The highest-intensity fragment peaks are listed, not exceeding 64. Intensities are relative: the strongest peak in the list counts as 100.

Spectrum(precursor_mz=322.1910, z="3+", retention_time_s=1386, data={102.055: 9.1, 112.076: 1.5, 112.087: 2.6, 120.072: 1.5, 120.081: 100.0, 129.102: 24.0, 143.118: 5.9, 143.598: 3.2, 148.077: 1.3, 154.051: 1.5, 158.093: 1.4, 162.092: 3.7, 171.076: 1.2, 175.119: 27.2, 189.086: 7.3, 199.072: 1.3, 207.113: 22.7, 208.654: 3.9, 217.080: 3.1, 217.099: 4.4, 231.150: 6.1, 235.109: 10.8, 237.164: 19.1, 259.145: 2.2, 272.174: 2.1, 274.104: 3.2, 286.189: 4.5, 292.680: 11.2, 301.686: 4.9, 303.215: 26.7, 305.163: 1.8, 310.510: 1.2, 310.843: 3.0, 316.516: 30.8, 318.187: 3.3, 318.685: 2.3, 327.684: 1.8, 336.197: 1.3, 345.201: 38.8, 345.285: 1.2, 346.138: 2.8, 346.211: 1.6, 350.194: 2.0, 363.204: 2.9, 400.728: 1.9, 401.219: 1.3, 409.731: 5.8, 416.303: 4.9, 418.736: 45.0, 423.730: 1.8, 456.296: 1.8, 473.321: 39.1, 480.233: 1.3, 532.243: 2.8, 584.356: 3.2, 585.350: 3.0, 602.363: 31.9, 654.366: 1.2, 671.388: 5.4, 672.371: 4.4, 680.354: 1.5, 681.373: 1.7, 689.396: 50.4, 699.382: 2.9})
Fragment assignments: {"175.119": "y_1+", "303.215": "y_2+", "416.303": "y_3+", "208.654": "y_3++", "473.321": "y_4+", "237.164": "y_4++", "602.363": "y_5+", "301.686": "y_5++", "689.396": "y_6+", "345.201": "y_6++", "418.736": "y_7++", "363.204": "b_3+", "158.093": "y_1-NH3+", "286.189": "y_2-NH3+", "143.598": "y_2-NH3++", "456.296": "y_4-NH3+", "584.356": "y_5-H2O+", "292.680": "y_5-H2O++", "671.388": "y_6-H2O+", "672.371": "y_6-NH3+", "336.197": "y_6-H2O++", "409.731": "y_7-H2O++", "259.145": "b_2-NH3+", "532.243": "b_5-NH3+", "316.516": "parent-NH3+++", "207.113": "internal-FS-CO", "217.099": "internal-FS-H2O", "235.109": "internal-FS", "274.104": "internal-SEG", "102.055": "E immonium", "112.087": "R-NH3 immonium", "120.081": "F immonium"}
Best match: KFSEGLKR
Match confidence: firm
Alternatives: n/a
Calculated mass: 963.5502 Da; Precursor mass error: +1.0 ppm; Explained intensity: 84%; Order taken from the database: none

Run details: The sample under study is from Bombyx mori. Experimental condition: material: whole animal; time: pupa, day 3 post-pupation; stage: pupa. Proteins were digested with trypsin. The instrument was Orbitrap Exploris 480, and the fragmentation method was HCD.